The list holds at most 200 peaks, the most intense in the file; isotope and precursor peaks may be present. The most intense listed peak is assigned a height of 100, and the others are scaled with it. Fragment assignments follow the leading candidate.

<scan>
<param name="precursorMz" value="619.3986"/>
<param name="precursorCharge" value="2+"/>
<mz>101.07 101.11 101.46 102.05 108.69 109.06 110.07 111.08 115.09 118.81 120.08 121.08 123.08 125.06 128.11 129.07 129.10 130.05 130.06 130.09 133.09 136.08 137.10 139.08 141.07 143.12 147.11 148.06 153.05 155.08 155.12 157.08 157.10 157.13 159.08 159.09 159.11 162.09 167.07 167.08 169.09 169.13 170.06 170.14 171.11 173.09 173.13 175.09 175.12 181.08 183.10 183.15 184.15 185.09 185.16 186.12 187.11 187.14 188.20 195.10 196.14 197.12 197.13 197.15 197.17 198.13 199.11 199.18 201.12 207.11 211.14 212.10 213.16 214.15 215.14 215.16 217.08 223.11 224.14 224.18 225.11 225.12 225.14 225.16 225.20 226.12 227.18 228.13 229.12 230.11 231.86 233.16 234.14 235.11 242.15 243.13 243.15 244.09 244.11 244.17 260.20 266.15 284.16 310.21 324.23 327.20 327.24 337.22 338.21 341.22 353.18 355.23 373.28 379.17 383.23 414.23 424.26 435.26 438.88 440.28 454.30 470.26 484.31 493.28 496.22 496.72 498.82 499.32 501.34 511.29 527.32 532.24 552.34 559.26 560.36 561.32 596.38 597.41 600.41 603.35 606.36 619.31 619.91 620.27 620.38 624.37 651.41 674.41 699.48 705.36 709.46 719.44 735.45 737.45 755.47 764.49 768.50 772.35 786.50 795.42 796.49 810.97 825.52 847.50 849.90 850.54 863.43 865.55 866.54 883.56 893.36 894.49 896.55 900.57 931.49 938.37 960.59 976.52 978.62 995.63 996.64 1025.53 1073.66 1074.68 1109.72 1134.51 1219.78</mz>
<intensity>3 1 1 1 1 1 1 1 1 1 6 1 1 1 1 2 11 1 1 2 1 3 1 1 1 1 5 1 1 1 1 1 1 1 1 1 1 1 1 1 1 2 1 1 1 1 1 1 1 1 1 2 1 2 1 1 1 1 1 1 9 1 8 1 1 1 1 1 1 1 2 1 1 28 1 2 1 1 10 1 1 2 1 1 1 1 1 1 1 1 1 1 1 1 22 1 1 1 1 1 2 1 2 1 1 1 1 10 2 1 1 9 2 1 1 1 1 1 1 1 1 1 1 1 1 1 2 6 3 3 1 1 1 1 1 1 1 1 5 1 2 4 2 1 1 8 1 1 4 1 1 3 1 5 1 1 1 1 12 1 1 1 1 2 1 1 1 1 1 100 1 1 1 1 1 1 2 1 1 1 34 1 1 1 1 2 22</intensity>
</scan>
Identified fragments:
147.11 y1 +K
260.20 y2 +L
373.28 y3 +L
501.34 y4 +Q
600.41 y5 +V
699.48 y6 +V
786.50 y7 +S
883.56 y8 +P
996.64 y9 +L
498.82 y9++
242.15 b2 +QI
355.23 b3 +L
737.45 b7
129.10 y1-H2O
130.09 y1-NH3
484.31 y4-NH3
768.50 y7-H2O
865.55 y8-H2O
866.54 y8-NH3
224.14 b2-H2O
225.12 b2-NH3
337.22 b3-H2O
338.21 b3-NH3
435.26 b4-NH3
719.44 b7-H2O
847.50 b8-H2O
960.59 b9-H2O
1073.66 b10-H2O
101.07 a1
214.15 a2
327.24 a3
709.46 a7
157.10 PS-CO internal
159.11 SV-CO internal
167.08 PS-H2O internal
183.15 LP-CO internal
185.09 PS internal
187.11 SV internal
199.18 IL-CO internal
211.14 LP internal
227.18 IL internal
228.13 VQ internal
266.15 PSV-H2O internal
284.16 PSV internal
324.23 ILP internal
327.20 VVQ internal
341.22 VQL internal
383.23 PSVV internal
414.23 SVVQ internal
440.28 VVQL internal
454.30 VQLL internal
511.29 PSVVQ internal
624.37 PSVVQL internal
101.11 imm K
184.15 LP-CO internal isotope
215.16 a2 isotope
243.15 b2 isotope
Candidates, best first:
#1 QILPSVVQLLK	0.99
Chemical formula: C58H104N14O15
Monoisotopic mass: 1236.7806 Da
Precursor error: +1.7 ppm
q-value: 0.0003
Measured neutral mass: 1236.783 Da

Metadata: Taxon: Nicotiana benthamiana. Experimental condition: material: leaf nuclear fractions and isolated Cajal bodies; extract: fluorescence-activated sorted nuclei and particles, crosslink reversed; method: label-free, Orbitrap Exploris 480, top20 HCD; pooled peak list. The digest was prepared with trypsin. The peak lists were processed by MaxQuant, which moves fragments of known charge to their 1+ m/z.